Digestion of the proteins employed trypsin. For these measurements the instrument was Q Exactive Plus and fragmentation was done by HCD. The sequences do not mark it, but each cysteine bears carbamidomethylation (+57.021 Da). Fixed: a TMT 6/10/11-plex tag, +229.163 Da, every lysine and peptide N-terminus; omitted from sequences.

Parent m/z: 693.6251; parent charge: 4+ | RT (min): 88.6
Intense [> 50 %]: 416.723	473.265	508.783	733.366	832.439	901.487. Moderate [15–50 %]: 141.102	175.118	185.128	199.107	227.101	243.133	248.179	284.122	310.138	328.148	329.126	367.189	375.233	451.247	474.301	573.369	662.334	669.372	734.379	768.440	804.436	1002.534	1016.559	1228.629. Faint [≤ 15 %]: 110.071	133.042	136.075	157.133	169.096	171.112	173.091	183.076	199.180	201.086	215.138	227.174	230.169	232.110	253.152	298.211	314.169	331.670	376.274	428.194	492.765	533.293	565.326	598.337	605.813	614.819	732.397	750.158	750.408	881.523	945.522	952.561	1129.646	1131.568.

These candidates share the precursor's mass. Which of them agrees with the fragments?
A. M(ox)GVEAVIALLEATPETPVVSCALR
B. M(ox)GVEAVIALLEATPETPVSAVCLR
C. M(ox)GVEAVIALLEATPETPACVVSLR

M(ox)GVEAVIALLEATPETPACVVSLR, labeled C. A count of matched b and y ions gives 15 for A, 15 for B and 18 for C.

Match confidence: 99%
Fragment annotation:
ion	m/z
b6	832.439
y8	901.487
b5	733.366
internal PE	227.101
internal TPE	328.148
y4	474.301
y11	1228.629
y7	804.436
b4	662.334
y8++	451.247
internal TP	199.107
y1	175.118
b8	1016.559
y5	573.369
internal LE	243.133
y3	375.233
y9	1002.534
b5-CH4SO	669.372
b6-CH4SO	768.440
internal PA-CO	141.102
internal PAC	329.126
internal IA	185.128
internal TPE-H2O	310.138
tag ion	230.169
b7	945.522
internal LEA	314.169
immonium C(cam)	133.042
internal PA	169.096
b9	1129.646
internal EA	201.086
internal PACV	428.194
y11++	614.819
internal LL	227.174
internal IA-CO	157.133
b3	533.293
b4-CH4SO	598.337
internal LL-CO	199.180
internal LE-CO	215.138
internal AT	173.091
internal AV	171.112
b8-CH4SO	952.561
y9-H2O++	492.765
y11-H2O++	605.813
y10	1131.568
internal EA-H2O	183.076
internal IAL	298.211
b7-CH4SO	881.523